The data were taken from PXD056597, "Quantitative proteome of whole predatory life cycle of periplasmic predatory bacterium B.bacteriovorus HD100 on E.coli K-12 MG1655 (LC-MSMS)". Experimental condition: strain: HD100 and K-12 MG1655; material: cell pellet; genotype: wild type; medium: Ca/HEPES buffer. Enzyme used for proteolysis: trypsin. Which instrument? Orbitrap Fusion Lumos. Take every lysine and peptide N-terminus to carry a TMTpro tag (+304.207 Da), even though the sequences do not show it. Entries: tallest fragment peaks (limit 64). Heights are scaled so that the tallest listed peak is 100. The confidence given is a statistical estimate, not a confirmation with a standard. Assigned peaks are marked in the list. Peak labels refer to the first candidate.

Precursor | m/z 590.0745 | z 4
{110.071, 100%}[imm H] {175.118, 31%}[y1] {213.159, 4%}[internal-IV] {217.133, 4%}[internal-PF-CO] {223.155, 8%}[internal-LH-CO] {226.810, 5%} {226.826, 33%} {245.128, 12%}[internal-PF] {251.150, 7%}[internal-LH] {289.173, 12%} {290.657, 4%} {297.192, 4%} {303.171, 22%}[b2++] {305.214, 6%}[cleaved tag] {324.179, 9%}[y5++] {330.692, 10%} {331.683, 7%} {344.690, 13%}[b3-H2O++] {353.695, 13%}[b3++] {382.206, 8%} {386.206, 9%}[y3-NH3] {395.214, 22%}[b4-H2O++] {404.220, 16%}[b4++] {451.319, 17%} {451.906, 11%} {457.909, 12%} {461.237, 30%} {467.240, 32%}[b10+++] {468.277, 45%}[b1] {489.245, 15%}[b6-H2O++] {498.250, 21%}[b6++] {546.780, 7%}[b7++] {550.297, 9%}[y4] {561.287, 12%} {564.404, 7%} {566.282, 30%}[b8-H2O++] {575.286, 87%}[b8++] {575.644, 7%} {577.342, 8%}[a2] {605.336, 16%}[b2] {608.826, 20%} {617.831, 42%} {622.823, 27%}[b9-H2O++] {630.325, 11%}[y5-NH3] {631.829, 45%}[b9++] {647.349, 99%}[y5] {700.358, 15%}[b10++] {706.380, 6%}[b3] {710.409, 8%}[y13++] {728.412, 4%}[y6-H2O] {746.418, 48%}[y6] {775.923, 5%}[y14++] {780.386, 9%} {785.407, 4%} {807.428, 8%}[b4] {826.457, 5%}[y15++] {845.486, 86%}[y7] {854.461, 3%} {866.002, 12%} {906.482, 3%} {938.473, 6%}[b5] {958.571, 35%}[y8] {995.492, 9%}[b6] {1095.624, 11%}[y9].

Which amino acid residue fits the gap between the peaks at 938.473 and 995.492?
Taking the difference yields 57.019, in agreement with glycine (G), residue mass 57.021.

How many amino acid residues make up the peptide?
Number of residues: 18.

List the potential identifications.
YHTTMGPGLHIVVPFIDR - 99%

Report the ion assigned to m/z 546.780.
m/z 546.780 corresponds to b7++, i.e. the first 7 residues (YHTTMGP), charge 2+.

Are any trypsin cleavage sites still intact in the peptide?
There are none.

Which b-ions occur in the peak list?
b1, b2, b3, b4, b5, b6, b7, b8, b9 and b10.

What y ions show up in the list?
y1, y4, y5, y6, y7, y8, y9, y13, y14 and y15.